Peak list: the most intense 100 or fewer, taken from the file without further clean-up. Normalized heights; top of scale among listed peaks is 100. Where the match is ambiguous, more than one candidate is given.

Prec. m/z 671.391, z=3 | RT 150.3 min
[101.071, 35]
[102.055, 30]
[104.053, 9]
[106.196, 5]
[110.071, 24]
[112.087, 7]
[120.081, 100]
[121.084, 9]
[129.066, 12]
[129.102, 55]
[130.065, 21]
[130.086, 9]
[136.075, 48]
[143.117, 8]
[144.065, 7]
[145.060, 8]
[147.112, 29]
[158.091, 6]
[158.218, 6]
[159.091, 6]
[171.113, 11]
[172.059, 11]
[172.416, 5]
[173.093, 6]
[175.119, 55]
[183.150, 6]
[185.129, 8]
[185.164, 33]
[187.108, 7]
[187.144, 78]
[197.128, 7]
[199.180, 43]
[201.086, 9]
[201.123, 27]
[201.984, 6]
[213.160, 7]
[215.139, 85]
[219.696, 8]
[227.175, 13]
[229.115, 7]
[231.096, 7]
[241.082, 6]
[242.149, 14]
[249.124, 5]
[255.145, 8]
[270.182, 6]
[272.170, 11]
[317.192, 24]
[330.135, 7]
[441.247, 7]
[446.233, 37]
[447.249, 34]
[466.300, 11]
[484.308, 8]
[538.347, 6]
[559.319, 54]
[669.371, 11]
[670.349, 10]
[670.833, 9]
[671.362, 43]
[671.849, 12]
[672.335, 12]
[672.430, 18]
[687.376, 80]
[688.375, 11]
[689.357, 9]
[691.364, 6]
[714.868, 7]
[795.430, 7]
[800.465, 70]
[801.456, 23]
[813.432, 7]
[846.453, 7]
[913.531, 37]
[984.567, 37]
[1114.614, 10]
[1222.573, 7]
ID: TLVGLLTSNQALLQLEAAR picked at isotope +1
Confidence: 0.90
Modified residues: none
Protein match: Transmembrane and coiled-coil domain-containing protein 6 (TMCO6, Q96DC7)
Residues: 112-130
Protein's organism: Homo sapiens
Neutral mass: 2011.151 Da (M+1 peak)
Order not fixed by the main ion series: T1-L2, V3-L5, L6-Q10
Annotation:
215.139	b2
687.376	y6
187.144	a2
800.465	y7
175.119	y1
559.319	y5
199.180	internal LL-CO
446.233	y4
984.567	y9
913.531	y8
101.071	immonium Q
185.164	internal LV-CO
102.055	immonium E
317.192	y3
242.149	internal LQ
227.175	internal LL
466.300	b5-H2O
688.375	y6 13C
171.113	internal GL
669.371	y6-H2O
201.086	internal EA
484.308	b5
143.117	internal GL-CO
185.129	internal AL
112.087	immonium R-NH3
197.128	b2-H2O
213.160	internal LV
270.182	internal LVG
173.093	internal EA-CO
158.091	y1-NH3

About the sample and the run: The material is from Homo sapiens. The enzyme used for digestion was trypsin. How were the ions fragmented? By HCD.